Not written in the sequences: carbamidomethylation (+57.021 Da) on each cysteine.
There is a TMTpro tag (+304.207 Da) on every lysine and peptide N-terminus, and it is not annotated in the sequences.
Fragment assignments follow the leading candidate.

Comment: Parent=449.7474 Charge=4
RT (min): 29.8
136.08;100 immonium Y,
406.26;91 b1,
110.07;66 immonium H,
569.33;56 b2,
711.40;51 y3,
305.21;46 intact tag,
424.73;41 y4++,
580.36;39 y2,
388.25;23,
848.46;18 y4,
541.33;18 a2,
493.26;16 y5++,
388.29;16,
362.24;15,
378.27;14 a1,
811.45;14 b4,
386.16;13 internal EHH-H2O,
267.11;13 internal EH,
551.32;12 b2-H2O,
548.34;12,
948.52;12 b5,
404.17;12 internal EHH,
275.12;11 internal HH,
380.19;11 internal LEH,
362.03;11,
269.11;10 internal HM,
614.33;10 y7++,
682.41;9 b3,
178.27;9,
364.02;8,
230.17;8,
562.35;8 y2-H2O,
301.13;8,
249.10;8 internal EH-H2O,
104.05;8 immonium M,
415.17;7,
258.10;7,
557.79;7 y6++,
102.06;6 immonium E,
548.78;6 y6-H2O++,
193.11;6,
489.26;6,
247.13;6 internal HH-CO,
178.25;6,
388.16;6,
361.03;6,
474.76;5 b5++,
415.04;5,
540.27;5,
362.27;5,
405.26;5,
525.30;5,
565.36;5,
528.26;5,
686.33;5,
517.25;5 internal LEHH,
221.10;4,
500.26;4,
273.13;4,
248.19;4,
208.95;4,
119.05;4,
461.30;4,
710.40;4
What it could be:
1. TYLEHHMEK: 99%
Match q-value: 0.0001; Organism: Mus musculus; Neutral mass: 1794.960 Da

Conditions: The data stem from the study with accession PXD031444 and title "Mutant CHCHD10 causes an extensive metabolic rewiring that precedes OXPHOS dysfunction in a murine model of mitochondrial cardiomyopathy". The sample is from Mus musculus. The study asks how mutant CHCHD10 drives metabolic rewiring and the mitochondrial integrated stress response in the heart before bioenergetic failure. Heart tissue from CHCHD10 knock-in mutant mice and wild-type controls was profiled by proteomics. Peptides were generated by digestion with trypsin. Spectra from Orbitrap Fusion Lumos, fragmentation method HCD.